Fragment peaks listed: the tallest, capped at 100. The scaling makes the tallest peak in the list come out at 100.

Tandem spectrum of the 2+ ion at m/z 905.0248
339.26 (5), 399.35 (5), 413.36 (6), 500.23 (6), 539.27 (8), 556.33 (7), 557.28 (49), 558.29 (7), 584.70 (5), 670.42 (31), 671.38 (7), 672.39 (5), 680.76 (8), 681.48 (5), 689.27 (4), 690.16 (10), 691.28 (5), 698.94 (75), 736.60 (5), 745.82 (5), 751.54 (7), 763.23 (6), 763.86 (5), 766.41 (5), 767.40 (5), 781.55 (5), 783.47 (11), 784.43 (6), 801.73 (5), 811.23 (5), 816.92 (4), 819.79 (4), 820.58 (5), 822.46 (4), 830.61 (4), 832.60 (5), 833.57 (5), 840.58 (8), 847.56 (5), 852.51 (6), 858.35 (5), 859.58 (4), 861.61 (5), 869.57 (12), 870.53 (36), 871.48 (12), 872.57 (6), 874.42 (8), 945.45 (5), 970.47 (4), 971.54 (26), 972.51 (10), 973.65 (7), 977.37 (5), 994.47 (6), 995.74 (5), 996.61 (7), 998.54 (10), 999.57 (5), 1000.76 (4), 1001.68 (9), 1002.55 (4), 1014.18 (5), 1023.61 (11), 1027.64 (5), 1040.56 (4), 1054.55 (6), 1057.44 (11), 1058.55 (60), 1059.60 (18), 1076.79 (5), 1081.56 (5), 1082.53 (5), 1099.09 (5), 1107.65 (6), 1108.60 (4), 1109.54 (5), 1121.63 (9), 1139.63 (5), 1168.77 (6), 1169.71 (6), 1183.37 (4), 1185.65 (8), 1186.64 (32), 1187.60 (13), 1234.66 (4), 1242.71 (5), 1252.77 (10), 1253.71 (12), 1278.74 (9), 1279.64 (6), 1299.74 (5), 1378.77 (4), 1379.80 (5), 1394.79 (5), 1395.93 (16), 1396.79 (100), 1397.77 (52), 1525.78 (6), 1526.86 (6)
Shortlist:
  AVLEPIQSTSLIGTLTR(+10): almost certain, 99%
Modified residues: a heavy SILAC label on R17
Elemental formula: C73[13C]6H139N17[15N]4O26
Share of listed intensity explained: 65%
Bonds covered: 13 of 16
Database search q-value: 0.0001
Protein match: Protein phosphatase 1 regulatory subunit 21 (PPP1R21, Q6ZMI0)
Location: 635-651
Organism: Homo sapiens
Observed mass: 1808.035 Da
Interpreted peaks: y3 at 399.35; y4 at 500.23; y5 at 557.28; y6 at 670.42; y7 at 783.47; y8 at 870.53; y9 at 971.54; y10 at 1058.55; y11 at 1186.64; y12 at 1299.74; y13 at 1396.79; y13^2 at 698.94; y14 at 1525.78; y16^2 at 869.57; b4 at 413.36; b7 at 751.54; b11 at 1139.63; b12 at 1252.77; y5-H2O at 539.27; y7-NH3 at 766.41; y8-H2O at 852.51; y10-H2O at 1040.56; y13-H2O at 1378.77; y13-NH3 at 1379.80; y13-H2O^2 at 690.16; b11-H2O at 1121.63; b12-H2O at 1234.66; a10 at 998.54; y5+i at 558.29; y6+i at 671.38; y7+i at 784.43; y8+i at 871.48; y9+i at 972.51; y10+i at 1059.60; y11+i at 1187.60; y13+i at 1397.77; y14+i at 1526.86

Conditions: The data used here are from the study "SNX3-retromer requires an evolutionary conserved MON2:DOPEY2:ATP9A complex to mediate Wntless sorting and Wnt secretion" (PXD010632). The sample was sourced from Homo sapiens. Experimental condition: strain: RPE-1; material: cell lysate; extract: GFP nanotrap immunoprecipitation; silac channels: GFP (light), GFP-SNX3 (medium), GFP-SNX12 (heavy). The enzyme used for digestion was trypsin. Mass spectrometer: LTQ Orbitrap Velos. Fragmentation method: CID. Low-resolution MS/MS; allow 0.5 m/z on fragment masses.